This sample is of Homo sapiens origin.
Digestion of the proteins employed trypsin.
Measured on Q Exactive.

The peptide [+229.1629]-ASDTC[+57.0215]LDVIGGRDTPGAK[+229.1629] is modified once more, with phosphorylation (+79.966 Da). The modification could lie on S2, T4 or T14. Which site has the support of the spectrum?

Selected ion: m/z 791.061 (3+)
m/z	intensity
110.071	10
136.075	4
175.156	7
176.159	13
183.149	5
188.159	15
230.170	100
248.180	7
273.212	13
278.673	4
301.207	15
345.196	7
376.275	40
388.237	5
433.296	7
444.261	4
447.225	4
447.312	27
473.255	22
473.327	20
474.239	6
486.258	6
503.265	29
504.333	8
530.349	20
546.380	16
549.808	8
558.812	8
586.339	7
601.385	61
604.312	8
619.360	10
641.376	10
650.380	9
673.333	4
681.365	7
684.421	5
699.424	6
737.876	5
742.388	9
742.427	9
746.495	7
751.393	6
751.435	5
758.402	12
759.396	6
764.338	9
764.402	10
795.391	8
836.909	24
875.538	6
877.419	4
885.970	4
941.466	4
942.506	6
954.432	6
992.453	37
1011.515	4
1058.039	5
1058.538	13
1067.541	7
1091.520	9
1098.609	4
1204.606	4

The modification lies on T14, hence [+229.1629]-ASDTC[+57.0215]LDVIGGRDT[+79.9663]PGAK[+229.1629]. Modification at T14 explains b5 at 764.338, b7 at 992.453 and b8 at 1091.520; modification at T4 does not. Take b3 at 503.265, b5 at 764.338 and b7 at 992.453: this evidence fits T14 and not S2.

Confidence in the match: 99%
Peak annotations: 230.170 is tag ion, 273.212 is a1, 301.207 is b1, 376.275 is y1, 388.237 is b2, 447.312 is y2, 503.265 is b3, 504.333 is y3, 601.385 is y4, 604.312 is b4, 641.376 is y11-H3PO4^2, 681.365 is y11-H2O^2, 684.421 is y5-H3PO4, 737.876 is b12^2, 758.402 is prec-H3PO4^3, 764.338 is b5, 795.391 is b13^2, 836.909 is b14-H3PO4^2, 877.419 is b6, 885.970 is y15-H3PO4^2, 992.453 is b7, 1091.520 is b8, 1204.606 is b9